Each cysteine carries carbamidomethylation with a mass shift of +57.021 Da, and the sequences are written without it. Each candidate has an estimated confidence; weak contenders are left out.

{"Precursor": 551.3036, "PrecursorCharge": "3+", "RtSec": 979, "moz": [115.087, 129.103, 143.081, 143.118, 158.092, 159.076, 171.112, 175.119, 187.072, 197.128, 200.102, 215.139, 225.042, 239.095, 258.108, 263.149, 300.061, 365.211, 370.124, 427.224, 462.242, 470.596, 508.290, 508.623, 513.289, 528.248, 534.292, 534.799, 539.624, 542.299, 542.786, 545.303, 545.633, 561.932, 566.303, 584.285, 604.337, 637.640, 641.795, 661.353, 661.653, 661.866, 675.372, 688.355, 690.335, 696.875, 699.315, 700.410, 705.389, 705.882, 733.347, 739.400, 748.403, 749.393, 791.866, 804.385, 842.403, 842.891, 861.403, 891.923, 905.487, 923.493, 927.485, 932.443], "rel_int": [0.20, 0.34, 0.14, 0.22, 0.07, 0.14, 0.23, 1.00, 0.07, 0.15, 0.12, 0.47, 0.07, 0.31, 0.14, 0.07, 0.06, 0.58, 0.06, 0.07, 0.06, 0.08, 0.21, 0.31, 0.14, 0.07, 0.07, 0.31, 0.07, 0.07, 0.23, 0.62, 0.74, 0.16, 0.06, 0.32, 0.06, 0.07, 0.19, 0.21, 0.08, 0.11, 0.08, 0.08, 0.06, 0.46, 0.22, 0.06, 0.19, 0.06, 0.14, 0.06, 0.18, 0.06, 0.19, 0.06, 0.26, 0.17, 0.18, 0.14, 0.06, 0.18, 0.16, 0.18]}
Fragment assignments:
175.119 y1
365.211 y6²⁺
534.799 y9²⁺
705.389 y12²⁺
470.596 y12³⁺
508.290 y13³⁺
923.493 b8
661.353 b12²⁺
739.400 b13²⁺
158.092 y1-NH3
513.289 y4-NH3
604.337 y10-NH3²⁺
696.875 y12-NH3²⁺
566.303 b5-H2O
905.487 b8-H2O
215.139 a2
545.303 precursor-H2O³⁺
545.633 precursor-NH3³⁺
200.102 int. AQ
508.623 y13³⁺ M+1
Best hit: ELANRPLEAQAQRR (90%)
Chemical formula: C68H118N26O22 | Monoisotopic mass: 1650.8914 Da | Precursor mass error: -1.5 ppm | Explained intensity: 50% | Bond coverage: 6 of 13 | Protein match: Transcriptional regulator (FRAAL2174, Q0RNR3) | Protein positions: 944-957 | Protein's organism: Frankia alni | Precursor neutral mass: 1650.889 Da

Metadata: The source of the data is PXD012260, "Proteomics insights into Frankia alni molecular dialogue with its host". The sample was sourced from Frankia alni ACN14a. Experimental condition: strain: ACN14a. The peptides result from digestion with trypsin. Recorded on Q Exactive.